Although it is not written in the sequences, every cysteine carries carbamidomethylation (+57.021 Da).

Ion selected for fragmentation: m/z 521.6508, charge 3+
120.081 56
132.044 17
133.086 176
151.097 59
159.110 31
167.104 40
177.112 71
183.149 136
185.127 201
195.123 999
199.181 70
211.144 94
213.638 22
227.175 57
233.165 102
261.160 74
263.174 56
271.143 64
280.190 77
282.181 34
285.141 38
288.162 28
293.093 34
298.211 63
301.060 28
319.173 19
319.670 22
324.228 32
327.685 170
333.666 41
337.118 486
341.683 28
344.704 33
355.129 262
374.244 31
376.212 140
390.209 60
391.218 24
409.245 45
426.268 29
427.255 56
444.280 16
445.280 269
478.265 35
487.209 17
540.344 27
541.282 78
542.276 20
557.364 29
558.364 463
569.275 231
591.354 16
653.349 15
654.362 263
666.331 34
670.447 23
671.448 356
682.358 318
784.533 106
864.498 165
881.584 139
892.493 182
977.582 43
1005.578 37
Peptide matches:
- LR[Label:13C(6)15N(4)]ECLPLIIFLR[Label:13C(6)15N(4)]: confident
Calculated monoisotopic mass: 1561.9281 Da
Precursor mass error: +1.6 ppm
Explained intensity: 47%
Fragment annotation:
185.127 → y1
298.211 → y2
445.280 → y3
558.364 → y4
671.448 → y5
784.533 → y6
881.584 → y7
409.245 → b3
569.275 → b4
285.141 → b4++
682.358 → b5
341.683 → b5++
390.209 → b6++
892.493 → b7
1005.578 → b8
263.174 → b2-NH3
541.282 → a4
654.362 → a5
864.498 → a7
977.582 → a8
324.228 → internal-LPL
374.244 → internal-IIF
120.081 → immonium F

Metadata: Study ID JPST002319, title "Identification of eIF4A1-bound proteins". The sample was prepared from Homo sapiens. Conditions of this sample: strain: HEK293; material: cells; extract: streptavidin pulldown; silac mix: light naive cells vs heavy SBP-tagged eIF4A1-expressing cells. Proteolysis: trypsin. Source instrument: Q Exactive.